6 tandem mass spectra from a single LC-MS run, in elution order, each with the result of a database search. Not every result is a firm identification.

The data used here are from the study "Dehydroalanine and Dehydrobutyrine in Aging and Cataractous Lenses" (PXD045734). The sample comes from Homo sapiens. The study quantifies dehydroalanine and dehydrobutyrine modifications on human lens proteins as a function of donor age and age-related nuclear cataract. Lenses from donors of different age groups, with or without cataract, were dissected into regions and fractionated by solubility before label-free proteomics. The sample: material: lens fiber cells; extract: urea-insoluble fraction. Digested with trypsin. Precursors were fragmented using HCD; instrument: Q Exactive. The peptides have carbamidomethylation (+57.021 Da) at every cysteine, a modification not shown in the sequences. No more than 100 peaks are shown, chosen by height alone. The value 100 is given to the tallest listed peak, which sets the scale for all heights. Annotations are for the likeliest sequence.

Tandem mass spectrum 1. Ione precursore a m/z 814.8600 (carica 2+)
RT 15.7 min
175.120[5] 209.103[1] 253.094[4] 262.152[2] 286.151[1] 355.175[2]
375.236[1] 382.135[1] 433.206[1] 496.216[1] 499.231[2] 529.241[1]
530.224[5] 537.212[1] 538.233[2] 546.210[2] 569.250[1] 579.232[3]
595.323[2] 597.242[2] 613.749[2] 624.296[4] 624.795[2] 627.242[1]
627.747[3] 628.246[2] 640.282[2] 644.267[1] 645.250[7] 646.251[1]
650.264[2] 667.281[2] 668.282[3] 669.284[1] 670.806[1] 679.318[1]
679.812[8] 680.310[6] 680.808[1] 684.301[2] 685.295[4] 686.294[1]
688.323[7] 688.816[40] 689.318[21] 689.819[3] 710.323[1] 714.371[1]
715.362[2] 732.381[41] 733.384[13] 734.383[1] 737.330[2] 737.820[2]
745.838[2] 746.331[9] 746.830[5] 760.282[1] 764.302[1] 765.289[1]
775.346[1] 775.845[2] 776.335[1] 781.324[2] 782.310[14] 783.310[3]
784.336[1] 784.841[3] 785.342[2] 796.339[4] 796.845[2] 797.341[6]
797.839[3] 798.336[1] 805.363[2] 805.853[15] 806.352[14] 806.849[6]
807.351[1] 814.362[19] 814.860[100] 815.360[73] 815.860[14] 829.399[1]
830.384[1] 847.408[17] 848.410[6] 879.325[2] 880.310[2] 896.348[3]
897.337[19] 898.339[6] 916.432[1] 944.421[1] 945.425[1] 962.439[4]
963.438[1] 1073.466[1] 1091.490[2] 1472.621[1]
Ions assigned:
- y1, 175.120
- b2, 253.094
- y2, 262.152
- internal ER, 286.151
- y3, 375.236
- b3, 382.135
- internal N[Deamidated]ERQ[Deamidated], 530.224
- b9-H2O^2+, 537.212
- b4, 538.233
- b9^2+, 546.210
- y5, 595.323
- y10^2+, 624.296
- y10^2+ isotope, 624.795
- b10^2+, 627.747
- b10^2+ isotope, 628.246
- b5-NH3, 650.264
- b5, 667.281
- y11-H2O^2+, 679.812
- y11-H2O^2+ isotope, 680.310
- y11-H2O^2+ 2nd isotope, 680.808
- y11^2+, 688.816
- y11^2+ isotope, 689.318
- y11^2+ 2nd isotope, 689.819
- y6-H2O, 714.371
- y6-NH3, 715.362
- y6, 732.381
- y6 isotope, 733.384
- y6 2nd isotope, 734.383
- y12-H2O^2+, 737.330
- y12-NH3^2+, 737.820
- y12^2+, 746.331
- y12^2+ isotope, 746.830
- b6-H2O, 764.302
- b6-NH3, 765.289
- b6, 782.310
- b6 isotope, 783.310
- p-H2O^2+, 805.853
- p-H2O^2+ isotope, 806.352
- p-H2O^2+ 2nd isotope, 806.849
- p-H2O^2+ 3rd isotope, 807.351
- p^2+, 814.860
- p^2+ isotope, 815.360
- p^2+ 2nd isotope, 815.860
- y7-H2O, 829.399
- y7-NH3, 830.384
- y7, 847.408
- y7 isotope, 848.410
- b7-H2O, 879.325
- b7-NH3, 880.310
- b7, 897.337
- b7 isotope, 898.339
- y8-H2O, 944.421
- y8-H2O isotope, 945.425
- y8, 962.439
- y8 isotope, 963.438
- y9-H2O, 1073.466
- y9, 1091.490
Top hit: HN[Deamidated]ERQ[Deamidated]DDHGYISR - 0.99
Error: +4.9 ppm; Source protein: Alpha-crystallin A chain (CRYAA, P02489); Taxon: Homo sapiens

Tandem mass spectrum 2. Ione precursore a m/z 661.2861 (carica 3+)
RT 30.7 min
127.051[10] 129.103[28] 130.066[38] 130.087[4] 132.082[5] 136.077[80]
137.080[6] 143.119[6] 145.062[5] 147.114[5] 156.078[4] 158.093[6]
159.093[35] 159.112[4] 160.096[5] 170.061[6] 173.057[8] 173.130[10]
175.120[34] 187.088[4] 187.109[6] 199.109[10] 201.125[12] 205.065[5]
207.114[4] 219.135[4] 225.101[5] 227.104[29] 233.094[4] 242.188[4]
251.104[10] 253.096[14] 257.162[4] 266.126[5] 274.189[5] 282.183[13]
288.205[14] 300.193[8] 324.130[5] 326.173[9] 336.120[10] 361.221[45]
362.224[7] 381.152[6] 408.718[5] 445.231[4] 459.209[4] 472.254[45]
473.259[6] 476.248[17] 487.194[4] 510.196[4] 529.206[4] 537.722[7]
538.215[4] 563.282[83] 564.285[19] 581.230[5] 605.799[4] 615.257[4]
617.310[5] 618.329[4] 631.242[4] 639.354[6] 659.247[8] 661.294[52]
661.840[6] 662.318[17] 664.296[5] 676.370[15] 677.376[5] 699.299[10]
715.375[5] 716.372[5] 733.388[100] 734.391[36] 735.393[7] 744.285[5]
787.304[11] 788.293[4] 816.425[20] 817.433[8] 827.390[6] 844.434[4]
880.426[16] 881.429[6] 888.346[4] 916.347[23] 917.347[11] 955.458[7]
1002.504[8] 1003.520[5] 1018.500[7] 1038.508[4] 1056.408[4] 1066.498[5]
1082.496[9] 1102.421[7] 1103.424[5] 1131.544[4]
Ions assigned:
- immonium Y, 136.077
- immonium Y isotope, 137.080
- a2, 145.062
- y1-NH3, 158.093
- immonium W, 159.093
- internal SV-CO, 159.112
- immonium W isotope, 160.096
- b2, 173.057
- internal LS-CO, 173.130
- y1, 175.120
- internal SV, 187.109
- internal LS, 201.125
- internal M[Oxidation]G, 205.065
- internal DH-CO, 225.101
- internal DH, 253.096
- y2-NH3, 257.162
- internal HQ, 266.126
- y2, 274.189
- internal ADH, 324.130
- b3, 336.120
- y3, 361.221
- y3 isotope, 362.224
- internal DHQ, 381.152
- y4, 476.248
- internal YADH, 487.194
- internal DHQQ[Deamidated], 510.196
- y5, 563.282
- y5 isotope, 564.285
- b6, 659.247
- y6, 676.370
- y6 isotope, 677.376
- y7-H2O, 715.375
- y7, 733.388
- y7 isotope, 734.391
- y7 2nd isotope, 735.393
- b7, 787.304
- y8-CH4SO, 816.425
- y8-CH4SO isotope, 817.433
- y8, 880.426
- y8 isotope, 881.429
- b8, 916.347
- b8 isotope, 917.347
- y9-CH4SO, 1002.504
- y9, 1066.498
- b9, 1102.421
- b9 isotope, 1103.424
- y10-CH4SO, 1131.544
Top hit: GDYADHQQ[Deamidated]WM[Oxidation]GLSDSVR - 0.60; or GDYADHQ[Deamidated]QWM[Oxidation]GLSDSVR - 0.35
The fragments leave the site open.
Source protein: Gamma-crystallin D (CRYGD, P07320); Taxon: Homo sapiens

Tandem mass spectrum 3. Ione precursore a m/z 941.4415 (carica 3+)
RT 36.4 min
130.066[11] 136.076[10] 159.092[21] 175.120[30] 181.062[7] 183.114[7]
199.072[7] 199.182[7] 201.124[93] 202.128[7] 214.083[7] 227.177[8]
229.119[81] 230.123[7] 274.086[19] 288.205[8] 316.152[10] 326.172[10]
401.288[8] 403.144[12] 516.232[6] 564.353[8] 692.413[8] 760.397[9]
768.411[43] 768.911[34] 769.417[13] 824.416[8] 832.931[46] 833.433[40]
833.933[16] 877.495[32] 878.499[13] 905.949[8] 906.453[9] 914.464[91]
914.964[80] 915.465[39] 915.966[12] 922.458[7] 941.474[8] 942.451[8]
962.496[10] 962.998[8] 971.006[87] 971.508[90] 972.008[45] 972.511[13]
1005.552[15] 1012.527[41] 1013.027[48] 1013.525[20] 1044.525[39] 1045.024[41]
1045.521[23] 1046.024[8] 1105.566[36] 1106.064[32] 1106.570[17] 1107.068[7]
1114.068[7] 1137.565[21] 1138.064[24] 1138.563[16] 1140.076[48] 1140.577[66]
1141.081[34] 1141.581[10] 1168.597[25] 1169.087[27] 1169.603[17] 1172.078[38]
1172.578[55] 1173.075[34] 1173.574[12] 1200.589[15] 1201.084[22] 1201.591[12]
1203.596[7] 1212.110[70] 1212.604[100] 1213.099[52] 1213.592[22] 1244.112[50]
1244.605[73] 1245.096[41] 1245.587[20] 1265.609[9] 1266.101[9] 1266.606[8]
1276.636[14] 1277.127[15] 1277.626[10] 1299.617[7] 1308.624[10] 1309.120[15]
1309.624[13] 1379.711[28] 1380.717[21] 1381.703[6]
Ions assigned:
- immonium Y, 136.076
- immonium W, 159.092
- y1, 175.120
- internal LL-CO, 199.182
- a2, 201.124
- a2 isotope, 202.128
- internal LL, 227.177
- b2, 229.119
- b2 isotope, 230.123
- y2, 288.205
- b3, 316.152
- y3, 401.288
- y4, 564.353
- y5, 692.413
- y12^2+, 768.411
- y12^2+ isotope, 768.911
- y12^2+ 2nd isotope, 769.417
- y13-NH3^2+, 824.416
- y13^2+, 832.931
- y13^2+ isotope, 833.433
- y13^2+ 2nd isotope, 833.933
- y7, 877.495
- y7 isotope, 878.499
- y14-NH3^2+, 905.949
- y14-NH3^2+ isotope, 906.453
- y14^2+, 914.464
- y14^2+ isotope, 914.964
- y14^2+ 2nd isotope, 915.465
- y14^2+ 3rd isotope, 915.966
- y15-NH3^2+, 962.496
- y15-NH3^2+ isotope, 962.998
- y15^2+, 971.006
- y15^2+ isotope, 971.508
- y15^2+ 2nd isotope, 972.008
- y15^2+ 3rd isotope, 972.511
- y8, 1005.552
- y11, 1379.711
- y11 isotope, 1380.717
Top hit: VESGCW[Dioxidation]MLYERPNYQGQQYLLR - 0.55; or VESGCWM[Dioxidation]LYERPNYQGQQYLLR - 0.35
The fragments leave the site open.
Source protein: Gamma-crystallin C (CRYGC, P07315); Taxon: Homo sapiens

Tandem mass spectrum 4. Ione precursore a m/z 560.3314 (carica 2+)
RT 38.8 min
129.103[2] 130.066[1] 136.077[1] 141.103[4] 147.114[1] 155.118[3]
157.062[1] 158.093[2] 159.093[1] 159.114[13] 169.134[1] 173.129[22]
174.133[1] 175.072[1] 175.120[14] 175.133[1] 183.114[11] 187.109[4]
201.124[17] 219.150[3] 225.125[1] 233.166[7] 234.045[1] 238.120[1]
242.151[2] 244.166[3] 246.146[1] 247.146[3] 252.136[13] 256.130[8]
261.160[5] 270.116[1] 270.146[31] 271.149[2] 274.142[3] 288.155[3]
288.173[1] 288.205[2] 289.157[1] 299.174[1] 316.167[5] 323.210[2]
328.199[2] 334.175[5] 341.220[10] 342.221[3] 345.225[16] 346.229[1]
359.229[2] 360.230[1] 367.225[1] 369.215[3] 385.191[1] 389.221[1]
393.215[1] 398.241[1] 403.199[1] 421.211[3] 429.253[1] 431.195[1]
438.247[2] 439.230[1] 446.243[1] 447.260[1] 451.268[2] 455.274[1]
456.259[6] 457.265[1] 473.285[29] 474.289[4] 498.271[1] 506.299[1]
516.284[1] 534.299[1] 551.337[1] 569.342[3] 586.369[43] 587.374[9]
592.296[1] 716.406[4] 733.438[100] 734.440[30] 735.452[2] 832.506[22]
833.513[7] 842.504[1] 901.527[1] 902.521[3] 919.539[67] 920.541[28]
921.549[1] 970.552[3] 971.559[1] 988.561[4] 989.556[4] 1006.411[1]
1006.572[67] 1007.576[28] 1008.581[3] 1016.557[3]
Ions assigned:
- internal SS-H2O, 157.062
- y1-NH3, 158.093
- internal SV-CO, 159.114
- a2, 173.129
- a2 isotope, 174.133
- internal SS, 175.072
- y1, 175.120
- b2-H2O, 183.114
- internal SV, 187.109
- b2, 201.124
- internal VF-CO, 219.150
- internal FL-CO, 233.166
- internal LQ, 242.151
- internal VF, 247.146
- internal SSV-H2O, 256.130
- internal FL, 261.160
- b3-H2O, 270.146
- b3-H2O isotope, 271.149
- internal SSV, 274.142
- b3, 288.155
- y2, 288.205
- b3 isotope, 289.157
- internal LQG, 299.174
- internal SVF-H2O, 316.167
- y3-NH3, 328.199
- internal SVF, 334.175
- y3, 345.225
- y3 isotope, 346.229
- internal VFL, 360.230
- y6^2+, 367.225
- b4-H2O, 369.215
- internal FLQ, 389.221
- internal SSVF, 421.211
- internal FLQG, 446.243
- internal SVFL, 447.260
- y8-H2O^2+, 451.268
- y4-H2O, 455.274
- y4-NH3, 456.259
- y4-NH3 isotope, 457.265
- y4, 473.285
- y4 isotope, 474.289
- a5, 506.299
- b5-H2O, 516.284
- b5, 534.299
- y5-NH3, 569.342
- y5, 586.369
- y5 isotope, 587.374
- y6-NH3, 716.406
- y6, 733.438
- y6 isotope, 734.440
- y7, 832.506
- y7 isotope, 833.513
- y8-H2O, 901.527
- y8-NH3, 902.521
- y8, 919.539
- y8 isotope, 920.541
- y8 2nd isotope, 921.549
- y9-H2O, 988.561
- y9-H2O isotope, 989.556
- y9, 1006.572
- y9 isotope, 1007.576
- y9 2nd isotope, 1008.581
Top hit: ISSVFLQGLR - 0.99
Error: +3.1 ppm; Source protein: Phakinin (BFSP2, Q13515); Taxon: Homo sapiens

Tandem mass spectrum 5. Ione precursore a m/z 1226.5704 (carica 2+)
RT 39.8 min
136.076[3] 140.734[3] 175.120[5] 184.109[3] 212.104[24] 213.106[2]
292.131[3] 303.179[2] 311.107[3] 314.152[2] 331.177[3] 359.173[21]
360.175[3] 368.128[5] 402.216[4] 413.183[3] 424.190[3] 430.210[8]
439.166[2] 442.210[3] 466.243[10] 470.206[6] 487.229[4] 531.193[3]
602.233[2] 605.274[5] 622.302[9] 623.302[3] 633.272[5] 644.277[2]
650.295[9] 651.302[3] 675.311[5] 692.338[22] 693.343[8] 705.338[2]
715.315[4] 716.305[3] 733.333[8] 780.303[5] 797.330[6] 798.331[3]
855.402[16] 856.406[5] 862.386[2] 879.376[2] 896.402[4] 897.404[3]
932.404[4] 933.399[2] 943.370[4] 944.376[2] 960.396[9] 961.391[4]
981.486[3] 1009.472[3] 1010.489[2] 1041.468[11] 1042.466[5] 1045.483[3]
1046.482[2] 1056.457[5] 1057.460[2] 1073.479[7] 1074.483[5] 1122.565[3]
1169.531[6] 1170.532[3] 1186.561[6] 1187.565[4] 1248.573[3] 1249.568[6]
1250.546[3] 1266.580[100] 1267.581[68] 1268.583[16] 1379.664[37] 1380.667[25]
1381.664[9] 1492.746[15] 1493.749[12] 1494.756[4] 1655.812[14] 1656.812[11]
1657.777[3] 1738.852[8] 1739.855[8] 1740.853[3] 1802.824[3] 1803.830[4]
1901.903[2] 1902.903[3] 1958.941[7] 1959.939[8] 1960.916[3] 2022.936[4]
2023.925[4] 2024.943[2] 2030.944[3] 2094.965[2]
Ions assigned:
- immonium Y, 136.076
- y1, 175.120
- a2, 184.109
- b2, 212.104
- b2 isotope, 213.106
- internal YQ, 292.131
- y2, 303.179
- internal YM[Oxidation], 311.107
- a3, 331.177
- b3, 359.173
- b3 isotope, 360.175
- internal GYM[Oxidation], 368.128
- a4, 402.216
- b4-NH3, 413.183
- internal M[Oxidation]YI, 424.190
- b4, 430.210
- internal AGYM[Oxidation], 439.166
- y3, 466.243
- b5-NH3, 470.206
- b5, 487.229
- internal GYM[Oxidation]Y, 531.193
- a6, 622.302
- a6 isotope, 623.302
- b6-NH3, 633.272
- b6, 650.295
- b6 isotope, 651.302
- y5-NH3, 675.311
- y5, 692.338
- y5 isotope, 693.343
- b7-CH4SO, 733.333
- b7-NH3, 780.303
- b7, 797.330
- b7 isotope, 798.331
- y6, 855.402
- y6 isotope, 856.406
- b8-CH4SO, 896.402
- b8-CH4SO isotope, 897.404
- a8, 932.404
- b8-NH3, 943.370
- b8-NH3 isotope, 944.376
- b8, 960.396
- b8 isotope, 961.391
- y8, 1041.468
- y8 isotope, 1042.466
- a9, 1045.483
- a9 isotope, 1046.482
- b9-NH3, 1056.457
- b9-NH3 isotope, 1057.460
- b9, 1073.479
- b9 isotope, 1074.483
- b10-CH4SO, 1122.565
- y9, 1169.531
- y9 isotope, 1170.532
- b10, 1186.561
- b10 isotope, 1187.565
- y10-H2O, 1248.573
- y10, 1266.580
- y10 isotope, 1267.581
- y10 2nd isotope, 1268.583
- y11, 1379.664
- y11 isotope, 1380.667
- y11 2nd isotope, 1381.664
- y12, 1492.746
- y12 isotope, 1493.749
- y12 2nd isotope, 1494.756
- y13, 1655.812
- y13 isotope, 1656.812
- y14-CH4SO, 1738.852
- y14-CH4SO isotope, 1739.855
- y14-CH4SO 2nd isotope, 1740.853
- y15-CH4SO, 1901.903
- y15-CH4SO isotope, 1902.903
- y16-CH4SO, 1958.941
- y16-CH4SO isotope, 1959.939
- y16, 2022.936
- y16 isotope, 2023.925
- y16 2nd isotope, 2024.943
Top hit: PNFAGYM[Oxidation]YILPQGEYPEYQR - 0.98
Error: +2.3 ppm; Source protein: Gamma-crystallin S (CRYGS, P22914); Taxon: Homo sapiens

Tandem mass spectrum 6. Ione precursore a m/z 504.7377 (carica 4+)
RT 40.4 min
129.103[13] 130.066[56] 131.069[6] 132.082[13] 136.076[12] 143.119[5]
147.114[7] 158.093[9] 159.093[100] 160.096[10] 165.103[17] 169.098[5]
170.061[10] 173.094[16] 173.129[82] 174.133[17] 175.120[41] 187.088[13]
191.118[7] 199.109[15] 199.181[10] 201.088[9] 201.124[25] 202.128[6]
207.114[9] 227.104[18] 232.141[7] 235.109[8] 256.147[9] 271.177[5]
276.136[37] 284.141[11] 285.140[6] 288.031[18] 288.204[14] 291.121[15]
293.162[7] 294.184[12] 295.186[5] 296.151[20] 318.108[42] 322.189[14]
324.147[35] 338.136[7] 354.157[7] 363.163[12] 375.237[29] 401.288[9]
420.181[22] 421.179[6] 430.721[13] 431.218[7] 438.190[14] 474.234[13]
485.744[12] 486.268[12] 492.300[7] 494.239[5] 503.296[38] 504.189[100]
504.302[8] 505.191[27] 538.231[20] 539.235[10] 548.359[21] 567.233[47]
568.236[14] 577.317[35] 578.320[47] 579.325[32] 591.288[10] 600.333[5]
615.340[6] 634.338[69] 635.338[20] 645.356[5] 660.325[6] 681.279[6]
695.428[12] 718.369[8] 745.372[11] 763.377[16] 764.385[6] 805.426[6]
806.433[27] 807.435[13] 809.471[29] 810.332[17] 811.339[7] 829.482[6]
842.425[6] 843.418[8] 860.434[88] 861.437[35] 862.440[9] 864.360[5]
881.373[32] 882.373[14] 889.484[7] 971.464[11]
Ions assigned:
- y1-NH3, 158.093
- immonium W, 159.093
- immonium W isotope, 160.096
- internal SL-CO, 173.129
- internal SL-CO isotope, 174.133
- y1, 175.120
- internal PQ[Deamidated]-CO, 199.109
- internal SL, 201.124
- internal SL isotope, 202.128
- internal PQ[Deamidated], 227.104
- y2-NH3, 271.177
- internal FQ, 276.136
- y2, 288.204
- a2, 296.151
- b2, 324.147
- y3, 375.237
- b3-H2O, 420.181
- y7^2+, 430.721
- b3, 438.190
- y8-H2O^2+, 485.744
- y4-NH3, 486.268
- a4, 539.235
- b4, 567.233
- b4 isotope, 568.236
- y5, 634.338
- y5 isotope, 635.338
- y6-H2O, 745.372
- y6, 763.377
- y6 isotope, 764.385
- b6, 810.332
- b6 isotope, 811.339
- y7-H2O, 842.425
- y7, 860.434
- y7 isotope, 861.437
- y7 2nd isotope, 862.440
- b7, 881.373
- b7 isotope, 882.373
- y8-NH3, 971.464
Top hit: HWNEWGAFQPQ[Deamidated]MQSLR - 0.98
Error: +5.4 ppm; Source protein: Beta-crystallin B1 (CRYBB1, P53674); Taxon: Homo sapiens